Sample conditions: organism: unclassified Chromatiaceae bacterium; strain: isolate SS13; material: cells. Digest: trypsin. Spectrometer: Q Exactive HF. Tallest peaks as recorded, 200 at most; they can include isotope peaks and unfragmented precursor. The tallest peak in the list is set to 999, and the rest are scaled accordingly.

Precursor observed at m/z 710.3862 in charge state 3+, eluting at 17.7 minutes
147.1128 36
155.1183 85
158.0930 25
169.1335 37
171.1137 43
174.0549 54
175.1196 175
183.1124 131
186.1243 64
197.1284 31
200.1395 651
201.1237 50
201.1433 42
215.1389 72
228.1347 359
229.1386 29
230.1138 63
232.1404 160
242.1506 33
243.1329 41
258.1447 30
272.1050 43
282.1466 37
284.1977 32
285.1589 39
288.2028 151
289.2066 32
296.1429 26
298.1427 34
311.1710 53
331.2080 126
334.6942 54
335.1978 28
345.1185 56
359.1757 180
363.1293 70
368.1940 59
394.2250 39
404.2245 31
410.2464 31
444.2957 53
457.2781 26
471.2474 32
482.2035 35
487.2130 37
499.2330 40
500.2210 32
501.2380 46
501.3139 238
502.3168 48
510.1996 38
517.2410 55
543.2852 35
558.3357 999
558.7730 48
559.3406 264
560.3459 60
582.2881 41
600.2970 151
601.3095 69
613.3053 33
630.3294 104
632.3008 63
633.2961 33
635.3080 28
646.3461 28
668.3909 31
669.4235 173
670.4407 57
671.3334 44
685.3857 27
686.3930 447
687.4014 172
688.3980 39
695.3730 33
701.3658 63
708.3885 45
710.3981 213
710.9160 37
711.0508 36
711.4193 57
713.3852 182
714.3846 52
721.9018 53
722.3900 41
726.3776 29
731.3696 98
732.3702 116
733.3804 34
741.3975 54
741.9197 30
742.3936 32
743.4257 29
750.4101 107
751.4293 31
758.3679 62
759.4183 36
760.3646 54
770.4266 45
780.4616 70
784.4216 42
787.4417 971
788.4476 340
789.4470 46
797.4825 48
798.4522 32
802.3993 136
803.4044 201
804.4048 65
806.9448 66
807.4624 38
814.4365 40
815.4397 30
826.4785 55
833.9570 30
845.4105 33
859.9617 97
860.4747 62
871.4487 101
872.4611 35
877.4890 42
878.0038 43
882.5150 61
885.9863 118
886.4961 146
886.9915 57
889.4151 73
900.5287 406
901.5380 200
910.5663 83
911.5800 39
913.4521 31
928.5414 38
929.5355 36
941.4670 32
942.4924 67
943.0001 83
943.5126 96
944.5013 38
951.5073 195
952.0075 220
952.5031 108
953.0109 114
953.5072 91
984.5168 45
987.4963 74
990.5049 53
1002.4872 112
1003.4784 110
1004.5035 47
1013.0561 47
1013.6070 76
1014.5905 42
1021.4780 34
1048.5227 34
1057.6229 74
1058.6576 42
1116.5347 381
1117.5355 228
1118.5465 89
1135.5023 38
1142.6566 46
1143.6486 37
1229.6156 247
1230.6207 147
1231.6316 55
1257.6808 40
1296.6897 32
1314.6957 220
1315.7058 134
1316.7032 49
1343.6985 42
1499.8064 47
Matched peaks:
| m/z | ion |
|---|---|
| 200.1395 | a2 |
| 900.5287 | y9 |
| 1116.5347 | b11 |
| 228.1347 | b2 |
| 1229.6156 | b12 |
| 1117.5355 | b11 13C |
| 952.0075 | y19^2 13C |
| 1314.6957 | y13 |
| 901.5380 | y9 13C |
| 951.5073 | y19^2 |
| 713.3852 | y14-17^2 |
| 175.1196 | y1 |
| 232.1404 | y2 |
| 1230.6207 | b12 13C |
| 1315.7058 | y13 13C |
| 953.0109 | y19^2 13C3 |
| 952.5031 | y19^2 13C2 |
| 750.4101 | y15^2 |
| 630.3294 | b6 |
| 1118.5465 | b11 13C2 |
| 943.0001 | y19-18^2 13C |
| 1013.6070 | y10 |
| 987.4963 | b10 |
| 942.4924 | y19-18^2 |
| 806.9448 | y16^2 |
| 882.5150 | y9-18 |
| 517.2410 | b5 |
| 1231.6316 | b12 13C2 |
| 741.3975 | y15-18^2 |
| 721.9018 | y14^2 |
| 311.1710 | b3-64 |
| 1316.7032 | y13 13C2 |
| 558.7730 | b11^2 |
| 1499.8064 | y15 |
| 1142.6566 | y11 |
| 878.0038 | y18^2 |
| 784.4216 | y8-17 |
| 201.1433 | a2 13C |
| 499.2330 | b5-18 |
| 1257.6808 | y12 |
| 613.3053 | b6-17 |
| 242.1506 | ALG internal |
| 284.1977 | GLI internal |
| 500.2210 | b5-17 |
| 1296.6897 | y13-18 |
| 798.4522 | y16-17^2 |
| 833.9570 | y17-17^2 |
| 229.1386 | b2 13C |
| 158.0930 | y1-17 |
Best candidate: NLM[+15.9949]AALGKGDELVTQGGLIGR [0.65] / NLM[+15.9949]AALGKGDEVLTQGGLIGR [0.05]
These differ by one swap of neighbours.